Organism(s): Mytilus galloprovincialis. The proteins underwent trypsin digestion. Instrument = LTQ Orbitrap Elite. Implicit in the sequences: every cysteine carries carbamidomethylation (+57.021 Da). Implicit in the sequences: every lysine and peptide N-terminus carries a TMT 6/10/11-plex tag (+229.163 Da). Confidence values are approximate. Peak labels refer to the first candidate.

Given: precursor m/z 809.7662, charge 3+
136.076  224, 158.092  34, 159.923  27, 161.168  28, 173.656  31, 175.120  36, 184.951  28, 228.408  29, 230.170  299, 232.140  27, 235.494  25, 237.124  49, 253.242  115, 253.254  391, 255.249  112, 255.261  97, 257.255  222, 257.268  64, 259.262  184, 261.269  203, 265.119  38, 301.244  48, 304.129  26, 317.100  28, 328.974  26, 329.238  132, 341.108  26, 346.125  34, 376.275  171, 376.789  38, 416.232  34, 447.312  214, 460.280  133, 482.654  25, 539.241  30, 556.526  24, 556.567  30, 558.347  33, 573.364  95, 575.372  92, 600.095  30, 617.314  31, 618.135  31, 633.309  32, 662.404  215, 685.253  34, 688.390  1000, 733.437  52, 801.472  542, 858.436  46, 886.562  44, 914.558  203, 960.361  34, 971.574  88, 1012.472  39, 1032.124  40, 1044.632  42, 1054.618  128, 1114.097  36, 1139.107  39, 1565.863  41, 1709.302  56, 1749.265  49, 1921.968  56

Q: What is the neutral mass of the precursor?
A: The m/z less the proton mass (1.00728), all multiplied by 3, is 2426.277 Da.

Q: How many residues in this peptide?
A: It has 18 residues.

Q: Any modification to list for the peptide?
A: No.

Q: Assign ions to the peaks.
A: 136.076 = Imm-Y | 230.170 = tag ion | 237.124 = TY-CO internal | 265.119 = TY internal | 301.244 = a1 | 329.238 = b1 | 346.125 = TED internal | 376.275 = y1 | 447.312 = y2 | 460.280 = b2 | 558.347 = y3-NH3 | 573.364 = b3 | 575.372 = y3 | 662.404 = y4 | 688.390 = b4 | 733.437 = y5 | 801.472 = b5 | 886.562 = a6 | 914.558 = b6 | 971.574 = b7 | 1054.618 = b8-H2O

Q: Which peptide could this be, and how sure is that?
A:
- VMIDLLGTYTEDNASQAK (prob. 99%)

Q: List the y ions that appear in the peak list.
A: y1, y2, y3, y4 and y5.

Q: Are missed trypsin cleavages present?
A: Zero.

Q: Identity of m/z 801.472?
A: That peak, m/z 801.472, is b5: the first 5 residues (VMIDL), charge 1+.

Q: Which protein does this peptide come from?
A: Eukaryotic translation initiation factor 3 subunit M (MGAL_10B009980, A0A8B6FAS4), residues 187 to 204.